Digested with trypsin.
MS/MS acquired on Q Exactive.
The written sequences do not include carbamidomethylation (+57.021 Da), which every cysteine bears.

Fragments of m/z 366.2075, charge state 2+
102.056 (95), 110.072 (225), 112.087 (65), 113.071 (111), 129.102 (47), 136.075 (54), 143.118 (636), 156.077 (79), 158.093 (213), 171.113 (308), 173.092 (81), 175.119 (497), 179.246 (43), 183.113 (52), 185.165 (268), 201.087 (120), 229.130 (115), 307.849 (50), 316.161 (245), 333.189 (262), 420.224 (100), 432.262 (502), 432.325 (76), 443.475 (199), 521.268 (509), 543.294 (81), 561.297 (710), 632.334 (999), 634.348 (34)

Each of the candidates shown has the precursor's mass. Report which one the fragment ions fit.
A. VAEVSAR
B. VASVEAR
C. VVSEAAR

A (VAEVSAR). Count of matched b and y ions: 6 for A, 4 for B and 2 for C.

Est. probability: 0.98
Fragment matches: {"Imm-E": 102.06, "Imm-R-NH3": 112.09, "a2+": 143.12, "y1-NH3+": 158.09, "b2+": 171.11, "internal-AE-CO": 173.09, "y1+": 175.12, "internal-AE": 201.09, "y2-NH3+": 229.13, "y3-NH3+": 316.16, "y3+": 333.19, "y4+": 432.26, "y5-H2O+": 543.29, "y5+": 561.30, "y6+": 632.33}